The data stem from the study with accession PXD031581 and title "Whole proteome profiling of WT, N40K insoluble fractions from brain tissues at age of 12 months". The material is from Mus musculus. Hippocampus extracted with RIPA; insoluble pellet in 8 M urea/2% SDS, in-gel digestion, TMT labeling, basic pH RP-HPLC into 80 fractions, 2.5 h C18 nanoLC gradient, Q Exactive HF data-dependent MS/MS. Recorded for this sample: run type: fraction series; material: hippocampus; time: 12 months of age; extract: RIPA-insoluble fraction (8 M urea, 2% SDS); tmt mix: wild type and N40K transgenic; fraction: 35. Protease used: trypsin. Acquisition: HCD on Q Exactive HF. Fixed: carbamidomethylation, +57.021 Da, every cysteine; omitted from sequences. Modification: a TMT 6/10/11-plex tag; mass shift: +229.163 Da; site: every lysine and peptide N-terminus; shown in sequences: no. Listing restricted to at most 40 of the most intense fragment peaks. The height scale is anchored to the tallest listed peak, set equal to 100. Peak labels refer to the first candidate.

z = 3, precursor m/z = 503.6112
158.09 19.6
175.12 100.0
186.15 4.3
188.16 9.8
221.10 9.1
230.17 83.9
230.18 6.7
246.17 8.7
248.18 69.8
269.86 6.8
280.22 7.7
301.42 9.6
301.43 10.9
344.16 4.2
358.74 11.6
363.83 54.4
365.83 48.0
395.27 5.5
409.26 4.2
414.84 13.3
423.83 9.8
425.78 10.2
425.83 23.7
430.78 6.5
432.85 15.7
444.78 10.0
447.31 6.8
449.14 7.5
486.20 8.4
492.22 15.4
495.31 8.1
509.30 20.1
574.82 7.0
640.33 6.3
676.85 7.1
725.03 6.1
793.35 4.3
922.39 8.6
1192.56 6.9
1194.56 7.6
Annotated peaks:
y1 +R: 175.12
y4 +MAD: 492.22
y7 +TAE: 793.35
y8 +E: 922.39
b2 2+ +KE: 358.74
b3 2+ +T: 409.26
b4 2+ +A: 444.78
b5 2+ +E: 509.30
b6 2+ +M: 574.82
y1-NH3: 158.09
y3-NH3: 344.16
tag ion: 230.17
Hits: {"KETAEMADR": "near certain, 99%"}
Precursor error: +3.1 ppm
Share of listed intensity explained: 42%
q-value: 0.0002
Stretches of unproven order: A7-D8